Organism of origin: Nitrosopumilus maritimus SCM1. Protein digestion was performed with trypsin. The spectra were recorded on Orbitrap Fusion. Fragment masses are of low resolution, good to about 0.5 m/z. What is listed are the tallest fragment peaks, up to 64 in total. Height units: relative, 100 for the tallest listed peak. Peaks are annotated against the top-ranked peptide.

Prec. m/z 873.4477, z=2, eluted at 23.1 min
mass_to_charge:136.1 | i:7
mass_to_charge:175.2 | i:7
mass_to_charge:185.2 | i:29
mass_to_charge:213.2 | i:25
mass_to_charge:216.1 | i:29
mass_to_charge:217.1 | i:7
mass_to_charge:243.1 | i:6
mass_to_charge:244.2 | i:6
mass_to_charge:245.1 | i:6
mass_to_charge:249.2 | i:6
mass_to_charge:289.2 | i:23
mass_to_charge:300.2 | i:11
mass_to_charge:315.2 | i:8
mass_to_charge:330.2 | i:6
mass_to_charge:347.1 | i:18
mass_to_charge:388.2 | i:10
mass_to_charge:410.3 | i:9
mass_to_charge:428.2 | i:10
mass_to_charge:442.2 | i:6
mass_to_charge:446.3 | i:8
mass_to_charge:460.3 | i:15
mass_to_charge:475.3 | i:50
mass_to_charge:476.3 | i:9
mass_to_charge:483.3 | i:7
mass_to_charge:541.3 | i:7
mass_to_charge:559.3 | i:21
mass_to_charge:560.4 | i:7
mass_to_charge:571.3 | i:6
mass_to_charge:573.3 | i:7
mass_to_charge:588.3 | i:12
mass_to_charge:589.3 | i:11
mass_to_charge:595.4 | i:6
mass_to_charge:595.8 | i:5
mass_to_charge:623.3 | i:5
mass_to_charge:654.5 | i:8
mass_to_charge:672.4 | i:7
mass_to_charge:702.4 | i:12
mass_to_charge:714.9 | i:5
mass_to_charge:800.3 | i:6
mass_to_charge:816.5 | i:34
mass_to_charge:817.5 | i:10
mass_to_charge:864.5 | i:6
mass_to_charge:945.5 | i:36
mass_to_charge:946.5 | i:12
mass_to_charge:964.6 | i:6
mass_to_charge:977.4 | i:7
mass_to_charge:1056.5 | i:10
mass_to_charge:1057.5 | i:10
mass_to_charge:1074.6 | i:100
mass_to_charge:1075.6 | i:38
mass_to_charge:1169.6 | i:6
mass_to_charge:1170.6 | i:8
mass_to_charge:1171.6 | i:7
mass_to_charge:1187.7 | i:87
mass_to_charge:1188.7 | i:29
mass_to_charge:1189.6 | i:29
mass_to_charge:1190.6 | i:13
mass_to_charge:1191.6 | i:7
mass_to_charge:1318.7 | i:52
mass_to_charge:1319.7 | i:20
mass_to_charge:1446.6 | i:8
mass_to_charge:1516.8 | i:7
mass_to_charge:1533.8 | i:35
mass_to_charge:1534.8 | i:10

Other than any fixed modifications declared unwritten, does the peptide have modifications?
No reportable modification.

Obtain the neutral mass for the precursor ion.
1744.881 Da = 2 × (m/z − 1.00728).

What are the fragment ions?
175.2 y1 +R; 289.2 y2 +N; 388.2 y3 +V; 475.3 y4 +S; 588.3 y5 +I; 702.4 y6 +N; 816.5 y7 +N; 945.5 y8 +E; 1074.6 y9 +E; 1187.7 y10 +I; 1318.7 y11 +M; 1446.6 y12 +Q; 1533.8 y13 +S; 213.2 b2 +IV; 300.2 b3 +S; 428.2 b4 +Q; 559.3 b5 +M; 672.4 b6 +I; 571.3 y5-NH3; 1056.5 y9-H2O; 1169.6 y10-H2O; 1170.6 y10-NH3; 714.9 y12-H2O++; 1516.8 y13-NH3; 410.3 b4-H2O; 541.3 b5-H2O; 654.5 b6-H2O; 185.2 a2; 864.5 precursor-H2O++; 476.3 y4 13C; 560.4 b5 13C; 817.5 y7 13C; 946.5 y8 13C; 1075.6 y9 13C; 1188.7 y10 13C; 1319.7 y11 13C; 1534.8 y13 13C

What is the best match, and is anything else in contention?
IVSQMIEENNISVNR [high, 99%]

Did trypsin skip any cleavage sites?
None.